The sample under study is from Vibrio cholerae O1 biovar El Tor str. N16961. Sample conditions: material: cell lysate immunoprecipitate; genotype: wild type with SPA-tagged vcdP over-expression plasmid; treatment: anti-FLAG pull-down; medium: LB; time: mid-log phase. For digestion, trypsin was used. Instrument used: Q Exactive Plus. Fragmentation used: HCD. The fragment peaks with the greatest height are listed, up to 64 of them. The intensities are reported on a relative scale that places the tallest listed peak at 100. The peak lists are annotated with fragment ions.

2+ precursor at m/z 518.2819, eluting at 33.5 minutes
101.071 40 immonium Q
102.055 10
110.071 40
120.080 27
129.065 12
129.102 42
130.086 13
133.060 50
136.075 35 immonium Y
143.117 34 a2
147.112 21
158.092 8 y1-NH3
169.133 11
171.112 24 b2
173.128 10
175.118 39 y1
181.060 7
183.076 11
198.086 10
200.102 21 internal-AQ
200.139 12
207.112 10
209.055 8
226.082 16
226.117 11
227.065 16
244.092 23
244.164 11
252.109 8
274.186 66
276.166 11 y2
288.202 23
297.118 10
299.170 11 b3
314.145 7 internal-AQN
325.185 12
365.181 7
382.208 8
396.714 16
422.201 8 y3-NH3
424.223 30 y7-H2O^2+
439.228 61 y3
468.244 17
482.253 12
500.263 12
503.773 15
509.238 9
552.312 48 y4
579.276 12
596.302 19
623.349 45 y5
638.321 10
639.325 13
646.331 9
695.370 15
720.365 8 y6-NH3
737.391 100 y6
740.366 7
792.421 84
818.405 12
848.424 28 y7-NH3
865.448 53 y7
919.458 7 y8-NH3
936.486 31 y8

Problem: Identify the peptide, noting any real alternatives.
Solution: VAQNAIYTR
Confidence: high